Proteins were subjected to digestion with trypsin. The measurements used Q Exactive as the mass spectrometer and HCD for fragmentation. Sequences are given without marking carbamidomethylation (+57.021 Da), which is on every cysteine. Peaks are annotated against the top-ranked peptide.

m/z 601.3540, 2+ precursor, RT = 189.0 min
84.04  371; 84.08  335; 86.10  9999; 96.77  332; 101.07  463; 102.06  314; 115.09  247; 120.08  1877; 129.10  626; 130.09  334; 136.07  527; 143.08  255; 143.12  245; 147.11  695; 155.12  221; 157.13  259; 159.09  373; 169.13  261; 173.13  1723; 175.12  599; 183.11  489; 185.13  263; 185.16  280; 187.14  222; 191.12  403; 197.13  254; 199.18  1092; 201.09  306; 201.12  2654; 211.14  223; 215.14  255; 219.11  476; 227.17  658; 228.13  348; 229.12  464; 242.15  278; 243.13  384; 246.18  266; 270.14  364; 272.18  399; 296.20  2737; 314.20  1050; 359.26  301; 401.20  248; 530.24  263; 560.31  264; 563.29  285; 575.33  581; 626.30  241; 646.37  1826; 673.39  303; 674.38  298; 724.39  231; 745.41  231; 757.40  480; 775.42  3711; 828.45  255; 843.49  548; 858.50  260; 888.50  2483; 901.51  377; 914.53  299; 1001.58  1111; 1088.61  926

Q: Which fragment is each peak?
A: 147.11 (y1 +K), 246.18 (y2 +V), 359.26 (y3 +L), 575.33 (y5 +SE), 646.37 (y6 +A), 775.42 (y7 +E), 888.50 (y8 +L), 1001.58 (y9 +L), 1088.61 (y10 +S), 201.12 (b2 +LS), 314.20 (b3 +L), 129.10 (y1-H2O), 130.09 (y1-NH3), 757.40 (y7-H2O), 183.11 (b2-H2O), 296.20 (b3-H2O), 173.13 (a2), 199.18 (internal LL-CO), 201.09 (internal EA), 215.14 (internal LE-CO), 227.17 (internal LL), 243.13 (internal LE), 401.20 (internal LEAS), 84.04 (imm E-H2O), 84.08 (imm K-NH3), 86.10 (imm L/I), 102.06 (imm E)

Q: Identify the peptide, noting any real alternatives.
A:
#1 LSLLEASELVK [confident, 99%]

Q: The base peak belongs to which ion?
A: The peak at m/z 86.10 comes from imm L/I, that is, the immonium ion of leucine or isoleucine.

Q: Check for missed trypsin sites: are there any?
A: Count: 0.